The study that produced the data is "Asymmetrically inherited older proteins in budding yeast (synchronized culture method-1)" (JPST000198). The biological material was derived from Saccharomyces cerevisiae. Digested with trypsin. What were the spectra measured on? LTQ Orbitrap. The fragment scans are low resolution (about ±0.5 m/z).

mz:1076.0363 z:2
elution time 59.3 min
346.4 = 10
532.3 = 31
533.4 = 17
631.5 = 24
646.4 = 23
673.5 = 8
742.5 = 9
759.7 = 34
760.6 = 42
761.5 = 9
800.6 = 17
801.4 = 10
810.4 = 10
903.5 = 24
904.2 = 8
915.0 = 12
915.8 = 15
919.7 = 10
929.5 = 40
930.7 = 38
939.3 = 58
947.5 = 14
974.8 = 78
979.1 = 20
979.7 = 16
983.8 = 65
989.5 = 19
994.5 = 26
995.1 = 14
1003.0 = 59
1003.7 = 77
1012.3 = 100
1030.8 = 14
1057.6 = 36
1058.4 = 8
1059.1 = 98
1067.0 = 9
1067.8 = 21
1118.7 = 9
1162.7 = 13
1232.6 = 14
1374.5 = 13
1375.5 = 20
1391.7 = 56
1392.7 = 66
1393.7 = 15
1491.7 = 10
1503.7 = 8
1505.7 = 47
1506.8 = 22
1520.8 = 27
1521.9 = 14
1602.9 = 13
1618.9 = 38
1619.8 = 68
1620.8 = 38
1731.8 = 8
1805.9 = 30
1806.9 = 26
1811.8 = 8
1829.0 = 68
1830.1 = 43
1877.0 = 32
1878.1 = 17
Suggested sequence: KGHPIIIC(+57.02)NENDEVWAQK (confident, 99%)
Intensity explained: 66%; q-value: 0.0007; Organism: Saccharomyces cerevisiae; Stretches of unproven order: N11-D12, Q17-K18
Fragment matches:
ion	m/z
y3	346.4
y4	532.3
b5	533.4
y5	631.5
b6	646.4
b7-17 or y6-18	742.5
y6	760.6
y6 13C	761.5
b15^2+	903.5
y15^2+	915.0
b8	919.7
b16^2+	939.3
y16^2+	983.8
y8	989.5
b17^2+ or y17-18^2+	1003.0
y17^2+	1012.3
precursor-18^2+	1067.0
y9	1118.7
b10	1162.7
y10	1232.6
y11-17	1375.5
b12	1391.7
y11	1392.7
y11 13C	1393.7
b13-17	1503.7
y12	1505.7
y12 13C	1506.8
b13	1520.8
b13 13C	1521.9
b14-17	1602.9
y13	1618.9
b14	1619.8
b14 13C	1620.8
y14	1731.8
b15	1805.9
b15 13C	1806.9
y15-17	1811.8
y15	1829.0
y15 13C	1830.1
b16	1877.0
b16 13C	1878.1